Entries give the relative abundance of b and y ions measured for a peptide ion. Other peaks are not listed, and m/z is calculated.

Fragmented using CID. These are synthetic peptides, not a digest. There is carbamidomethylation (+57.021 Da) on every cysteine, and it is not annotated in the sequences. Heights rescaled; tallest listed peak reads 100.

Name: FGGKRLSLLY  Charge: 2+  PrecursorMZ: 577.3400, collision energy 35
182.081	5	y_1
205.097	2	b_2
295.165	7	y_2
330.203	1	b_6²⁺
373.719	3	b_7²⁺
430.261	14	b_8²⁺
475.295	3	y_8²⁺
486.803	100	b_9²⁺
495.281	8	y_4
503.806	8	y_9²⁺
546.315	6	b_5
659.399	8	b_6
746.431	6	b_7
764.466	4	y_6
859.515	16	b_8
949.583	1	y_8
972.599	13	b_9

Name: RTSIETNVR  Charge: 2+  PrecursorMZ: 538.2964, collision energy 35
175.119	30	y_1
258.156	4	b_2
274.187	7	y_2
294.161	1	b_5²⁺
345.188	6	b_3
388.230	5	y_3
401.706	2	b_7²⁺
451.241	10	b_8²⁺
458.272	17	b_4
489.278	100	y_4
587.315	92	b_5
618.321	14	y_5
688.362	17	b_6
731.405	13	y_6
802.405	56	b_7
818.437	34	y_7
901.474	56	b_8
919.484	67	y_8

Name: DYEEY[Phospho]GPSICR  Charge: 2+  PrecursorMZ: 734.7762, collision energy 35
279.098	15	b_2
316.663	5	y_5²⁺
335.150	44	y_2
345.174	5	y_6²⁺
408.140	15	b_3
448.234	13	y_3
466.688	4	y_7²⁺
531.210	8	y_8²⁺
535.266	15	y_4
537.183	12	b_4
595.731	34	y_9²⁺
632.318	48	y_5
677.263	19	y_10²⁺
689.340	100	y_6
780.212	41	b_5
837.234	24	b_6
932.370	61	y_7
934.287	5	b_7
1021.319	6	b_8
1061.412	26	y_8
1134.403	21	b_9
1190.455	8	y_9
1294.433	8	b_10

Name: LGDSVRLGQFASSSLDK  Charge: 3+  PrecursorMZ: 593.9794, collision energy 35
171.113	3	b_2
262.140	1	y_2
286.140	7	b_3
314.674	1	b_6²⁺
371.216	2	b_7²⁺
373.172	4	b_4
375.224	1	y_3
427.716	8	y_8²⁺
462.256	4	y_4
463.756	9	b_9²⁺
472.240	5	b_5
491.746	3	y_9²⁺
520.256	3	y_10²⁺
537.291	27	b_10²⁺
549.288	11	y_5
572.809	27	b_11²⁺
576.798	12	y_11²⁺
616.325	8	b_12²⁺
628.341	6	b_6
636.320	48	y_6
654.849	22	y_12²⁺
659.841	3	b_13²⁺
703.357	5	b_14²⁺
704.383	27	y_13²⁺
707.357	34	y_7
741.425	6	b_7
747.899	43	y_14²⁺
759.899	4	b_15²⁺
798.447	10	b_8
805.413	100	y_15²⁺
817.413	8	b_16²⁺
833.923	89	y_16²⁺
854.425	25	y_8
926.505	9	b_9
982.484	3	y_9
1039.505	2	y_10

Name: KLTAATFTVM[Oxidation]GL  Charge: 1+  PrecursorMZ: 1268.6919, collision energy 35
485.308	4	b_5
586.356	7	b_6
683.343	2	y_6
733.424	27	b_7
784.391	4	y_7
834.472	21	b_8
855.428	2	y_8
926.465	2	y_9
933.540	100	b_9
1027.513	3	y_10
1080.576	38	b_10
1137.597	19	b_11
1140.597	4	y_11

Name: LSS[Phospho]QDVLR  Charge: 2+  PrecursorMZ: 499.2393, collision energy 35
175.119	83	y_1
201.123	50	b_2
251.653	10	y_4²⁺
288.203	89	y_2
315.682	12	y_5²⁺
368.122	22	b_3
387.271	77	y_3
399.181	27	y_6²⁺
442.697	55	y_7²⁺
502.298	12	y_4
611.207	33	b_5
630.357	56	y_5
710.276	24	b_6
797.355	100	y_6
823.360	53	b_7
884.387	44	y_7